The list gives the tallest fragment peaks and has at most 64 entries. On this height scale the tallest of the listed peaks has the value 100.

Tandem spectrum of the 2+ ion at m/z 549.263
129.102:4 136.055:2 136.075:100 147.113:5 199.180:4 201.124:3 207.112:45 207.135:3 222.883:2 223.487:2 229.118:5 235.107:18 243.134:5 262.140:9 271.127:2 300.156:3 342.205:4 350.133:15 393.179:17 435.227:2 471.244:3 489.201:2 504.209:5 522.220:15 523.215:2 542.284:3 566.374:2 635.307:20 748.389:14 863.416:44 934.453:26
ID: YADLLEMDK (99%)
Formula: C48H76N10O17S
Calculated monoisotopic mass: 1096.5111 Da
Explained intensity: 93%
Protein: Ferritin-like domain-containing protein (CPZ25_010205, A0A4P9C889)
Species: Eubacterium maltosivorans
Identified fragments: y1-H2O 129.102; imm(Y) 136.075; y1 147.113; internal-DL-CO 201.124; a2 207.112; internal-DL 229.118; b2 235.107; internal-LE 243.134; y2 262.140; internal-ADL 300.156; b3 350.133; y3 393.179; internal-DLLE 471.244; internal-LEMD 489.201; y4-H2O 504.209; y4 522.220; y5 635.307; y6 748.389; y7 863.416; y8 934.453

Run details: Sample organism: Eubacterium maltosivorans. Recorded for this sample: material: cells; medium: basal medium with 2.5 g/L peptone and 2.5 g/L yeast extract; time: late exponential phase. The sample was digested using trypsin. Peptides were fragmented with HCD and the spectra were recorded on Orbitrap Exploris 480.